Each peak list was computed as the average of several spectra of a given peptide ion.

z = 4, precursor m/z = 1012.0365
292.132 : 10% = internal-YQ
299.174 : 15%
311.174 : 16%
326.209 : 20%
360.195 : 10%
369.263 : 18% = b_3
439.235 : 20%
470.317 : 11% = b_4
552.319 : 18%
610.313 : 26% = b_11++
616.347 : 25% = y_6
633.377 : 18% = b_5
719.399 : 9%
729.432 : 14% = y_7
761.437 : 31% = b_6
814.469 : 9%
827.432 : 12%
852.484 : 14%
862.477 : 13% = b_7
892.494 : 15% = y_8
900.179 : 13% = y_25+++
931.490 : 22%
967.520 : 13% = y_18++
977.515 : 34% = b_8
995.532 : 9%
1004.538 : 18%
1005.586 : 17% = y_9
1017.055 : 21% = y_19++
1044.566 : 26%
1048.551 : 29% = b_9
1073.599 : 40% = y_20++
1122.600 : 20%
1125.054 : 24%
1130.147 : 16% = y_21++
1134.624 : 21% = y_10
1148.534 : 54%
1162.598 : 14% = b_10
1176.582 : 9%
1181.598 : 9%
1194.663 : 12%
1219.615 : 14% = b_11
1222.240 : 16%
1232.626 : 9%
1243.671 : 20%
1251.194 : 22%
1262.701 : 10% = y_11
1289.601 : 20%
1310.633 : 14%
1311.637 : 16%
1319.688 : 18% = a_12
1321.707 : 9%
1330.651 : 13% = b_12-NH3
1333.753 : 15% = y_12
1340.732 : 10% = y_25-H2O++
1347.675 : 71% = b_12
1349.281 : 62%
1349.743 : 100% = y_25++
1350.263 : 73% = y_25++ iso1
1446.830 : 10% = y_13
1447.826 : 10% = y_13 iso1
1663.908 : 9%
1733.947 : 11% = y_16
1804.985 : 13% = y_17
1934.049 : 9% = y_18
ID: RLVTYQTDANGQPVN[Deamidated]QILVEAATDIAKELYLGAVVDR (confident, 98%)
Mods: deamidation on N15; Intensity explained: 59%; Protein: Succinate--CoA ligase [ADP-forming] subunit beta (sucC, P0A836); Location: 80-116; Stretches of unproven order: R1-V3, P13-Q16, A22-D24, G32-R37

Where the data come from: Source species: Escherichia coli. Precursor fragmentation: HCD.